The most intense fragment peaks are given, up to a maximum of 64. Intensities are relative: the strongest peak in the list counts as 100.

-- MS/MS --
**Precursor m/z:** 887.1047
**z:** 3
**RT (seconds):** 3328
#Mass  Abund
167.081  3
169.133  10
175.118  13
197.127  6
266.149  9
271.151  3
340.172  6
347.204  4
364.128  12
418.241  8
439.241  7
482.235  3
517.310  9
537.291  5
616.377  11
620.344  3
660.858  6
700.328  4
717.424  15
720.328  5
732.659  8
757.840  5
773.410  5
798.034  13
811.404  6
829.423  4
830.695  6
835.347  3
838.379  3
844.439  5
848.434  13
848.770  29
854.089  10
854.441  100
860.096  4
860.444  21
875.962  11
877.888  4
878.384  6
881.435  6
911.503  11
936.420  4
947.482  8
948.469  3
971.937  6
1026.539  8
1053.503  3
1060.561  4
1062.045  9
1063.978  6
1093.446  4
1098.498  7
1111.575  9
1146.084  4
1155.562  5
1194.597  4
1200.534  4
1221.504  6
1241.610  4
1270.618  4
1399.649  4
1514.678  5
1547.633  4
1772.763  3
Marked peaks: 175.12 (y1 +R), 537.29 (y4 +PHQ), 347.20 (y5(2+) +R), 439.24 (y7(2+) +SP), 660.86 (y12(2+)), 875.96 (y16(2+)), 1062.05 (y20(2+)), 1111.58 (y21(2+) +V), 271.15 (b2 +RN), 773.41 (y6-17), 860.44 (y7-17), 947.48 (y8-17), 1060.56 (y9-17), 1146.08 (y22-98(2+)), 340.17 (b3-98), 811.40 (b8-98), 1241.61 (b12-98), 1053.50 (b20-17(2+)), 854.44 (parent-98(3+)), 881.44 (parent-17(3+))
Sequence: RNS(+79.97)VGSLDSTIEGSVISSPRPHQR
Estimated probability: 0.90
Calculated mass: 2658.2875 Da | Cleavages seen: 9 of 23 | Measured neutral mass: 2658.292 Da

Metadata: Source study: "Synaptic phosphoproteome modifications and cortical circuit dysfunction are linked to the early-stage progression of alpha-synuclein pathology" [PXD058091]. The sample material stems from Mus musculus. Sample conditions: strain: C57; material: sensorimotor cortex homogenate; treatment: monomeric alpha-synuclein (control); time: 3 months post-injection; extract: phosphopeptide enrichment (PolyMAC). Digest: trypsin. Spectra were acquired by HCD fragmentation; the instrument was Orbitrap Fusion Lumos.